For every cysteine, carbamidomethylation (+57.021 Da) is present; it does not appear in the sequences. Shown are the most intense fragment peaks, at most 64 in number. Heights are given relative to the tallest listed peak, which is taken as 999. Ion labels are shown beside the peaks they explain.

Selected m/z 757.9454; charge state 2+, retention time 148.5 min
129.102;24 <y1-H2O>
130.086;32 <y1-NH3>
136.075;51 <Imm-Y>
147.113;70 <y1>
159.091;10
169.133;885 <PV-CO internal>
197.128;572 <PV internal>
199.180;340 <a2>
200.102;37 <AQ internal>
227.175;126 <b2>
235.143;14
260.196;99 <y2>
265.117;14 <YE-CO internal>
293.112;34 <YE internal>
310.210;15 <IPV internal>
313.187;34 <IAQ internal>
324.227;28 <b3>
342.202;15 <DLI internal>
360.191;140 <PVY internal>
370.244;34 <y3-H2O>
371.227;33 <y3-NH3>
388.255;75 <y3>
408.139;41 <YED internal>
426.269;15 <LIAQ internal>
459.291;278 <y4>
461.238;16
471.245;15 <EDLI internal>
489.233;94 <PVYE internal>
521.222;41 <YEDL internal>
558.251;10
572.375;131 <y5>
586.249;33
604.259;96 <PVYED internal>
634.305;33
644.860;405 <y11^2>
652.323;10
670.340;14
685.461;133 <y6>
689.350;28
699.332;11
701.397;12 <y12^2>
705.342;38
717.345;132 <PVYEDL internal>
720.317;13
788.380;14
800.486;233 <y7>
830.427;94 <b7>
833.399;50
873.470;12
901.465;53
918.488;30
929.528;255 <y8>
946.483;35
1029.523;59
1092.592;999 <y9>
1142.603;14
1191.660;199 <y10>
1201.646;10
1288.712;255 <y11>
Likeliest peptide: LIPVYEDLIAQIK
Confidence: 99%
Alternative assignments: n/a
Modifications: none
Calculated monoisotopic mass: 1513.8756 Da
Precursor mass error: +0.4 ppm
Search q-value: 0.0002
Order not fixed by the main ion series: none

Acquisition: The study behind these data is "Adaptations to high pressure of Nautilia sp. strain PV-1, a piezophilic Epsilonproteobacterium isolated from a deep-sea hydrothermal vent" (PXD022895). Species of origin: Nautilia sp. PV-1. Conditions of this sample: strain: PV-1; material: cells; genome: NZ_CP026530. Digestion was done with trypsin. Acquisition was done on Q Exactive HF.